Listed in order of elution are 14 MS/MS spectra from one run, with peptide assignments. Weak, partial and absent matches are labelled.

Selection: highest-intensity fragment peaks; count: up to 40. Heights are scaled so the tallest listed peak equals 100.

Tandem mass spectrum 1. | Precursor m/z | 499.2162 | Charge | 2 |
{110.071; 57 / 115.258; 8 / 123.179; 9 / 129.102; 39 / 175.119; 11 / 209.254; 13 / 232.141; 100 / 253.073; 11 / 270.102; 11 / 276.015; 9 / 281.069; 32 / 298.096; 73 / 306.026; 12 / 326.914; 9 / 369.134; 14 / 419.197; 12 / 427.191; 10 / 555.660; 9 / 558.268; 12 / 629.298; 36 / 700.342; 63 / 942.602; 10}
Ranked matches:
1. C(cam)HAANPN(deam)GR | 99%
Elemental formula: C38H60N16O14S | Precursor mass error: -1.7 ppm | Cleavages seen: 6 of 8
Marked peaks: H immonium = 110.071, y1 = 175.119, y2 = 232.141, a2 = 270.102, b2 = 298.096, b3 = 369.134, y8++ = 419.197, y4-NH3 = 427.191, y5 = 558.268, y6 = 629.298, y7 = 700.342

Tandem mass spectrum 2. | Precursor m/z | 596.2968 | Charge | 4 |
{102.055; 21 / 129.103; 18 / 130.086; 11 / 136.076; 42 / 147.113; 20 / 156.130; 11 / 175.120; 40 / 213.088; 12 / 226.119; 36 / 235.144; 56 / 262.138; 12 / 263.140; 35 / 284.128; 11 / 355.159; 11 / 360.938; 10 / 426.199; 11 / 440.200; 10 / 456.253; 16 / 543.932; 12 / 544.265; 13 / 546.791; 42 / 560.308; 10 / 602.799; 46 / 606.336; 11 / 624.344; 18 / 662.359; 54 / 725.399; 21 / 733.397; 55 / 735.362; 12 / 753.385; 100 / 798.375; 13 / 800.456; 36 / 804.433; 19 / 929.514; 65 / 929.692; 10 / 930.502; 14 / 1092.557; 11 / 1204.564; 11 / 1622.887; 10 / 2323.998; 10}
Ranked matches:
1. (ac)-SRVAPAEPQEAPDSTAAGGSASKR | 30%
2. none of these | 70%
Marked peaks: a1 = 102.055, y1 = 175.120, int PD = 213.088, int PQ = 226.119, int EPQ = 355.159, int AEPQ = 426.199, b4 = 456.253, y17+++ = 543.932, y17+++ isotope = 544.265, y13++ = 602.799, b6-H2O = 606.336, b6 = 624.344, y7 = 662.359, y8 = 733.397, b7 = 753.385, y9 = 804.433

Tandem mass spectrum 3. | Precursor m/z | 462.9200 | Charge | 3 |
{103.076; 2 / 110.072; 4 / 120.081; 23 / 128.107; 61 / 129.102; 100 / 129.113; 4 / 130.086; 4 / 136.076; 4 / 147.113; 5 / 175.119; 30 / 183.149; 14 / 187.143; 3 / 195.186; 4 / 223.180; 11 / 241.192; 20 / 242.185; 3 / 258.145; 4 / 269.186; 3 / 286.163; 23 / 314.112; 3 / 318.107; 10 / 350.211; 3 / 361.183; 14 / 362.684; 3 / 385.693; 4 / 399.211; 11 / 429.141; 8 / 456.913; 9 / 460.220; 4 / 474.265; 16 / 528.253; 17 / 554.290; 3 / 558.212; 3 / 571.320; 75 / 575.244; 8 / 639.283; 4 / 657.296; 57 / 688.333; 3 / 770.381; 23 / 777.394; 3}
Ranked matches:
1. KEW(ox)DLKPIADR | 90%
Elemental formula: C62H99N17O19 | Precursor mass error: +5.7 ppm | Cleavages seen: 8 of 10
Marked peaks: R immonium = 129.113, y1 = 175.119, b2 = 258.145, y5++ = 286.163, y6++ = 350.211, y3 = 361.183, precursor-H2O+++ = 456.913, b3 = 460.220, y4 = 474.265, y5-NH3 = 554.290, y5 = 571.320, b4 = 575.244, b5 = 688.333

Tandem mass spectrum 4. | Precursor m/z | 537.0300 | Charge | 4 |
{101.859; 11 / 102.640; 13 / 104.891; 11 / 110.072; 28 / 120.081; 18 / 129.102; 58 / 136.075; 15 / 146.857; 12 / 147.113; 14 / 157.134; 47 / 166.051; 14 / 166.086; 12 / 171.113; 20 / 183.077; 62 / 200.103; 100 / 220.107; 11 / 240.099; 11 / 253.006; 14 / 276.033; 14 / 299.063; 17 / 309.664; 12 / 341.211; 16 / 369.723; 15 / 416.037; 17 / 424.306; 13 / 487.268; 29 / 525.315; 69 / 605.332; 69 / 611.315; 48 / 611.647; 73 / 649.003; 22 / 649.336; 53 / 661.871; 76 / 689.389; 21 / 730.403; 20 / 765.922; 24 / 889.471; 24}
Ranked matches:
1. AQLGEDAHLC(cam)PTLGPGVRPR picked at isotope +1 | 90%
Elemental formula: C91H150N30O28S | Cleavages seen: 9 of 19
Marked peaks: H immonium = 110.072, int LG = 171.113, b2-NH3 = 183.077, b2 = 200.103, y6++ = 341.211, y7++ = 369.723, y13+++ = 487.268, y10++ = 525.315, y11++ = 605.332, y17+++ = 611.315, y17+++ isotope = 611.647, y18+++ = 649.003, y18+++ isotope = 649.336, y12++ = 661.871, y13++ = 730.403, y14++ = 765.922

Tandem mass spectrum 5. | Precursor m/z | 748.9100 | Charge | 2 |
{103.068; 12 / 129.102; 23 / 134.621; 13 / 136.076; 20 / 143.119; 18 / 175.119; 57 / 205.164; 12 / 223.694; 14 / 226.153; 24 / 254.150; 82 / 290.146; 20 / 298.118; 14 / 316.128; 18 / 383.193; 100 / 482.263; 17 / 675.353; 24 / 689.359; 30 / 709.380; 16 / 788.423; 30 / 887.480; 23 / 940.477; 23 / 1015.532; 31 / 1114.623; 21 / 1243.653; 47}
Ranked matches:
1. (+26)-VQEVQVVGVKDDR | 85%
2. none of these | 15%
Precursor mass error: +4.0 ppm | Cleavages seen: 8 of 12
Marked peaks: y1 = 175.119, a2 = 226.153, b2 = 254.150, y2 = 290.146, b3 = 383.193, b4 = 482.263, y6 = 689.359, b6 = 709.380, y7 = 788.423, y8 = 887.480, y10 = 1114.623, y11 = 1243.653

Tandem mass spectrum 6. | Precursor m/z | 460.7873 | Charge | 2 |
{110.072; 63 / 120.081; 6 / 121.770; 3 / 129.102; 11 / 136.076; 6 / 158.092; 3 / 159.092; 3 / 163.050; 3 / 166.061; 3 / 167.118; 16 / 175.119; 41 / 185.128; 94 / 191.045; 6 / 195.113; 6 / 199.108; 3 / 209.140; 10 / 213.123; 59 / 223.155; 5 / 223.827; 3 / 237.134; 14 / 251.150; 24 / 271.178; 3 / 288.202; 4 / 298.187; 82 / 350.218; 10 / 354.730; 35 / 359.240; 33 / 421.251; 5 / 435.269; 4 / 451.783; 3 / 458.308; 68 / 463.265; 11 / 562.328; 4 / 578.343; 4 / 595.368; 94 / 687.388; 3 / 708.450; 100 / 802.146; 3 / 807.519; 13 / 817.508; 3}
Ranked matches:
1. (ac)-AVLHVALR | 85%
2. none of these | 15%
Elemental formula: C42H73N13O10 | Precursor mass error: -0.3 ppm | Cleavages seen: 7 of 7
Marked peaks: H immonium = 110.072, y1-NH3 = 158.092, y1 = 175.119, a2 = 185.128, b2-H2O = 195.113, int HV-CO = 209.140, b2 = 213.123, int LH-CO = 223.155, int HV = 237.134, int LH = 251.150, y2-NH3 = 271.178, y2 = 288.202, y5++ = 298.187, int VLH = 350.218, y6++ = 354.730, y3 = 359.240, a4 = 435.269, precursor-H2O++ = 451.783, y4 = 458.308, b4 = 463.265, b5 = 562.328, y5-NH3 = 578.343, y5 = 595.368, y6 = 708.450, y7 = 807.519

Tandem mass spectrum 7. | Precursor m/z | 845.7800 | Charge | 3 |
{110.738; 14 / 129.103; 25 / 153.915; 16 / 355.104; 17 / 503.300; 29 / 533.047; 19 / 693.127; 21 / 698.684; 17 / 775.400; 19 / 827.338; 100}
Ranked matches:
1. KQYVQQPTDLSVDSVELTPMKK picked at isotope +1 | 60%
2. none of these | 40%
Marked peaks: y1-H2O = 129.103, y4 = 503.300, b6 = 775.400

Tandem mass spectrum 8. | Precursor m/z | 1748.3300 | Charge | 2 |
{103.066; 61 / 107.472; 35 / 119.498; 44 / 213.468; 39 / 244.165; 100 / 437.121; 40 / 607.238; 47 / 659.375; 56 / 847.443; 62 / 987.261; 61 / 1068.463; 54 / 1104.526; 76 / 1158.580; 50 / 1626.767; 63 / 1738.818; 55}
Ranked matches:
1. LLNEASTTHHC(cam)VETGSQEASAIYFTSGTSGLPK picked at isotope +2 | 45%
2. LLN(deam)EASTTHHC(cam)VETGSQEASAIYFTSGTSGLPK picked at isotope +1 | 5%
3. LLNEASTTHHC(cam)VETGSQ(deam)EASAIYFTSGTSGLPK picked at isotope +1 | 5%
4. none of these | 45%
Deamidation and a 13C precursor both add about 1 Da.
Marked peaks, taking the likeliest candidate: y2 = 244.165, y7 = 659.375, y9 = 847.443, b20-NH3++ = 1068.463, b10 = 1104.526, precursor-NH3++ = 1738.818

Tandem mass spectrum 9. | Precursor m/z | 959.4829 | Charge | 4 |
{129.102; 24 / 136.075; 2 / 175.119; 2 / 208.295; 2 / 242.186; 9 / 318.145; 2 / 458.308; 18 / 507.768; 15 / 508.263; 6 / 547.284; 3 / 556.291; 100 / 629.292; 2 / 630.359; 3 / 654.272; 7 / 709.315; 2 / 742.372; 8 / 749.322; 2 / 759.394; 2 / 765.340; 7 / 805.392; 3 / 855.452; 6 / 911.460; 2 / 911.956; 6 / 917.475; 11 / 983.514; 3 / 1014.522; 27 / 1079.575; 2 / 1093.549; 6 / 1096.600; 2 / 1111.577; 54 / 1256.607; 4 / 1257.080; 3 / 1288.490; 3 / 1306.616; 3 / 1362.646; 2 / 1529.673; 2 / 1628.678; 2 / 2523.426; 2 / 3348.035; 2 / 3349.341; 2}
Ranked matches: no confident match

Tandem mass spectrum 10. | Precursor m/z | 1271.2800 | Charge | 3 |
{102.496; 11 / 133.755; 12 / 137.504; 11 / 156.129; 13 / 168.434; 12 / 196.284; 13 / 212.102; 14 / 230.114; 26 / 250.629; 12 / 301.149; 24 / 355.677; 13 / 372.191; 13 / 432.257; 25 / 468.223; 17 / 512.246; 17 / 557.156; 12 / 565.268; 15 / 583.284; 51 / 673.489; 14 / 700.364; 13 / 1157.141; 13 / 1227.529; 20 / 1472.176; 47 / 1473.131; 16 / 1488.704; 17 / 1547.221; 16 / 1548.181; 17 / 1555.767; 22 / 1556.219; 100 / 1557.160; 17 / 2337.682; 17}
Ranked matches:
1. ASAAASGTTSSSNTVVAGQENFPDAEENKILKESDER picked at isotope +1 | 55%
2. none of these | 45%
Marked peaks: b3-H2O = 212.102, b3 = 230.114, b4 = 301.149, b5 = 372.191, y28++ = 1547.221

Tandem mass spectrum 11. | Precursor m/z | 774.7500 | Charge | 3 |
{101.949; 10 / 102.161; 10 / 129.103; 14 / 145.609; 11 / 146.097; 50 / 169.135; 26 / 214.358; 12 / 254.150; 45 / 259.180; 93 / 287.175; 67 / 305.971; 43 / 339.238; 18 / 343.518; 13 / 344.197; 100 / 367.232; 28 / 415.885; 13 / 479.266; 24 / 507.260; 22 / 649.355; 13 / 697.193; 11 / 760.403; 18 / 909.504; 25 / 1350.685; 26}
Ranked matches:
1. (+26)-IFGYPVGIVGNNGVLFSESAKK | 40%
2. none of these | 60%
Marked peaks: y1-H2O = 129.103, int PVG = 254.150, a2 = 259.180, b2 = 287.175, b3 = 344.197, int PVGI = 367.232, a4 = 479.266, b4 = 507.260, y6 = 649.355, b7 = 760.403, y8 = 909.504

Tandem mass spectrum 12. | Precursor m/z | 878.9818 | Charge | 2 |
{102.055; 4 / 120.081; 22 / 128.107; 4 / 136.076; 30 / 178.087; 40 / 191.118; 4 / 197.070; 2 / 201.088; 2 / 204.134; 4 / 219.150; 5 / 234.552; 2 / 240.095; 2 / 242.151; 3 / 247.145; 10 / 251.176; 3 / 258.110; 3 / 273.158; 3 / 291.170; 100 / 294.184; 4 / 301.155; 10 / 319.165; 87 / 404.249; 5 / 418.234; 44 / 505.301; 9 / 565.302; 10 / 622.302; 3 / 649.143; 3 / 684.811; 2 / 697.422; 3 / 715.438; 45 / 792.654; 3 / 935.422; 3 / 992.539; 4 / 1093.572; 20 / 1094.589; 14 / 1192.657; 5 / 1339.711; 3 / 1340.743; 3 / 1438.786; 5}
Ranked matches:
1. (ac)-YIVFVTNYPLTISGK | 85%
2. none of these | 15%
Elemental formula: C85H129N17O23 | Precursor mass error: +2.5 ppm | Cleavages seen: 10 of 14
Marked peaks: F immonium = 120.081, Y immonium = 136.076, a1 = 178.087, y2 = 204.134, int VF-CO = 219.150, int VF = 247.145, y3-H2O = 273.158, y3 = 291.170, b2-H2O = 301.155, b2 = 319.165, y4 = 404.249, b3 = 418.234, y5 = 505.301, b4 = 565.302, y7-H2O = 697.422, y7 = 715.438, y9 = 992.539, y10 = 1093.572, y11 = 1192.657, y12 = 1339.711, y13 = 1438.786

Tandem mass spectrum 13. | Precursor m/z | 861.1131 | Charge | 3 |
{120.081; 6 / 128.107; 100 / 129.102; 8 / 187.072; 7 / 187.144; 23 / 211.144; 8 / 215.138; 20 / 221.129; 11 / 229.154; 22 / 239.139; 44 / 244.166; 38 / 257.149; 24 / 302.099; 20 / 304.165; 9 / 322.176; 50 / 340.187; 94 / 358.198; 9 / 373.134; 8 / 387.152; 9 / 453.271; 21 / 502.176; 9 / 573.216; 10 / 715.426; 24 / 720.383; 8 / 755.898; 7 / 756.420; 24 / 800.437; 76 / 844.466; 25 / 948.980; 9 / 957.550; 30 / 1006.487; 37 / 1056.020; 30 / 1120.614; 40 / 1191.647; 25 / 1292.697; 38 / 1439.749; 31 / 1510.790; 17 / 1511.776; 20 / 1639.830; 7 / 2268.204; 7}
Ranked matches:
1. (ac)-LTTLVDADAEAFTAYLEAMRLPK | 90%
Elemental formula: C116H185N27O37S | Precursor mass error: +1.1 ppm | Cleavages seen: 16 of 22
Marked peaks: F immonium = 120.081, a1 = 128.107, y1-H2O = 129.102, int DA = 187.072, int TL-CO = 187.144, int LP = 211.144, int TL = 215.138, a2 = 229.154, b2-H2O = 239.139, y2 = 244.166, b2 = 257.149, int DAD = 302.099, b3-H2O = 340.187, b3 = 358.198, int DADA = 373.134, int ADAE = 387.152, b4-H2O = 453.271, y6 = 715.426, y12++ = 720.383, y13++ = 755.898, b7 = 756.420, y7 = 844.466, y17++ = 948.980, y8 = 957.550, y18++ = 1006.487, y19++ = 1056.020, y9 = 1120.614, y10 = 1191.647, y11 = 1292.697, y12 = 1439.749, y13 = 1510.790, y14 = 1639.830

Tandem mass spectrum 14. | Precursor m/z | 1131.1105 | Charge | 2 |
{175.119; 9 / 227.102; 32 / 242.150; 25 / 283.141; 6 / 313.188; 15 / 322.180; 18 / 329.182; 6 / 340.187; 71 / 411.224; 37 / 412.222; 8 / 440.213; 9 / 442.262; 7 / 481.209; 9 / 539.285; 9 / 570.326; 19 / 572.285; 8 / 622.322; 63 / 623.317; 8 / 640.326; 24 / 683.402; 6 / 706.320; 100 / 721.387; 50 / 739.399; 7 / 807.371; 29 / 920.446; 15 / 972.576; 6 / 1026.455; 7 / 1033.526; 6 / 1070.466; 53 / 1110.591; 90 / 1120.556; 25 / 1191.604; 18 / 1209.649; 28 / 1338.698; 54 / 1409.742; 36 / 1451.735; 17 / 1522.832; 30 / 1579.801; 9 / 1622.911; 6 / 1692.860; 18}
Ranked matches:
1. (+26)-EALAQTVLAEVPTQLVSYFR | 90%
Precursor mass error: -1.7 ppm | Cleavages seen: 12 of 19
Marked peaks: y1 = 175.119, b2 = 227.102, int QL = 242.150, int LAQ = 313.188, b3-H2O = 322.180, int QTV = 329.182, b3 = 340.187, b4 = 411.224, int QTVL = 442.262, b5 = 539.285, y4 = 572.285, b6-H2O = 622.322, b6 = 640.326, b7-H2O = 721.387, b7 = 739.399, y9 = 1110.591, y10 = 1209.649, y11 = 1338.698, y12 = 1409.742, y13 = 1522.832

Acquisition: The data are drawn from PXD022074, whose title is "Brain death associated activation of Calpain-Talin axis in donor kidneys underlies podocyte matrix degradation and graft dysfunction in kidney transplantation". The sample derives from Homo sapiens. Experimental condition: run type: fraction series; material: kidney cortex biopsy, pooled; fraction: gel slice 12. Proteins were digested with trypsin. Instrument for these spectra: Q Exactive HF.